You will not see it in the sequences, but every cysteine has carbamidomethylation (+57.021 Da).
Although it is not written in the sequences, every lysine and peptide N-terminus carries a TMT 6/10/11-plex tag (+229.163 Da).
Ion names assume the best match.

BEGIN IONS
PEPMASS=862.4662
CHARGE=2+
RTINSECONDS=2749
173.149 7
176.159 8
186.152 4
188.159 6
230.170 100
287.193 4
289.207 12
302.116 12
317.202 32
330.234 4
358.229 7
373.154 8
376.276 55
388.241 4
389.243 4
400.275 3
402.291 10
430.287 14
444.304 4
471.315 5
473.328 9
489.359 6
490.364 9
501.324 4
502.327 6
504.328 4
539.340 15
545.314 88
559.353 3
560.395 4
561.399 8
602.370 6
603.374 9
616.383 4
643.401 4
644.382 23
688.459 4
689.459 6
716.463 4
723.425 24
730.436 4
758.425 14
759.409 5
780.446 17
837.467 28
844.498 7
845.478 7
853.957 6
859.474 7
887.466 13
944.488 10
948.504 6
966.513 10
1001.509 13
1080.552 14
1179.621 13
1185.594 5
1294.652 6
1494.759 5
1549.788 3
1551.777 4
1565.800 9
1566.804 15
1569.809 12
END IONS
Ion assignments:
- intact tag, 230.17
- a1, 289.21
- b1, 317.20
- y1, 376.28
- a2, 402.29
- b2, 430.29
- y2, 539.34
- b3, 545.31
- a4, 616.38
- b4, 644.38
- y4, 723.43
- b5, 758.43
- y5, 780.45
- y6, 837.47
- prec-NH3^2, 853.96
- a6, 859.47
- b6, 887.47
- b7, 944.49
- y7-H2O, 948.50
- y7, 966.51
- b8, 1001.51
- y8, 1080.55
- y9, 1179.62
- b10, 1185.59
- y10, 1294.65
Possible peptides:
1) SIDVNEGGPSYK, 99%
PTMs: only the fixed ones; Elemental formula: C70[13C]8H124N16[15N]2O25; Bonds covered: 10 of 11; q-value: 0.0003; Observed mass: 1722.918 Da; Cleavage: one end was not made by the enzyme; Residues whose order the peaks leave open: P9-S10

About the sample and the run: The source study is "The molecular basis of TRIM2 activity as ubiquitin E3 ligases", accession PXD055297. The study's record names Homo sapiens and Mus musculus. Sample conditions: method: TMT isobaric labelling, high pH reversed-phase fractionation, nanoLC-MS/MS DDA; fraction: fraction 10. The proteins were cleaved with trypsin. Fragmentation: HCD.